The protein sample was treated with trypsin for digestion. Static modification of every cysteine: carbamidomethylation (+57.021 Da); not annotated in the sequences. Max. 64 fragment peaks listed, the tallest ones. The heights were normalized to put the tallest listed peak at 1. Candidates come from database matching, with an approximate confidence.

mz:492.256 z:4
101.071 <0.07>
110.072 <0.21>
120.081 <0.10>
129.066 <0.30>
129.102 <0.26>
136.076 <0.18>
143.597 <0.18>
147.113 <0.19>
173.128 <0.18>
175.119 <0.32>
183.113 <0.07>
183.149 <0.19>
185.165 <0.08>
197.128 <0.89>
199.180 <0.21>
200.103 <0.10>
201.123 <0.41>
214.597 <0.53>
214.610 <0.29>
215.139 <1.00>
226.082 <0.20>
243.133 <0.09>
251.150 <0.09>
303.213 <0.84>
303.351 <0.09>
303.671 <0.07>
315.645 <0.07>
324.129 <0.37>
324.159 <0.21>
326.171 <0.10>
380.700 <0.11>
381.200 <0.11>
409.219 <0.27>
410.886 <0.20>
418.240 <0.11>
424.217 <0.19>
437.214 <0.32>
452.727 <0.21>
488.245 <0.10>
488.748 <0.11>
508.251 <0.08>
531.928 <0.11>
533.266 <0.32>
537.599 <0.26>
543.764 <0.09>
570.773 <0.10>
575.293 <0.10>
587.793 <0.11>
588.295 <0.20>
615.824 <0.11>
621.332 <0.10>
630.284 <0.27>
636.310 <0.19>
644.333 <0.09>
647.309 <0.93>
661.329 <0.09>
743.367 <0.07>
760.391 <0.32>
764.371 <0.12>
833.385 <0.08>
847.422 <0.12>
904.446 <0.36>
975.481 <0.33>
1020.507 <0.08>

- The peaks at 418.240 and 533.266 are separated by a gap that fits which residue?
  Peak-to-peak difference 115.026; matches aspartate (D), residue mass 115.027.

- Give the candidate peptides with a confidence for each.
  {"ELLGEHIAQAGSLNDDKR": "secure, 99%"}

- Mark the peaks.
  215.139 a2, 647.309 y5, 303.213 y2, 201.123 int(SL), 324.129 int(GEH), 904.446 y8, 975.481 y9, 533.266 y4, 437.214 int(LGEH), 760.391 y6, 175.119 y1, 129.066 int(AG), 630.284 y5-NH3, 537.599 y15³⁺, 110.072 Imm-H, 324.159 y5²⁺, 452.727 y8²⁺, 424.217 y7²⁺, 143.597 y2-NH3²⁺, 173.128 int(SL-CO), 847.422 y7, 418.240 y3, 587.793 y11²⁺, 488.748 y9²⁺+i, 380.700 y6²⁺, 488.245 y9²⁺, 575.293 y16³⁺, 200.103 int(AQ), 243.133 b2, 543.764 y10-NH3²⁺, 644.333 y12²⁺, 661.329 b6-H2O, 251.150 int(HI), 101.071 Imm-Q, 743.367 y6-NH3, 315.645 y5-NH3²⁺, 183.113 int(SL-H2O)

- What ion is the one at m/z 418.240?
  Assignment for m/z 418.240: y3, i.e. the last 3 residues (DKR), charge 1+.

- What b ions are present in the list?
  b2.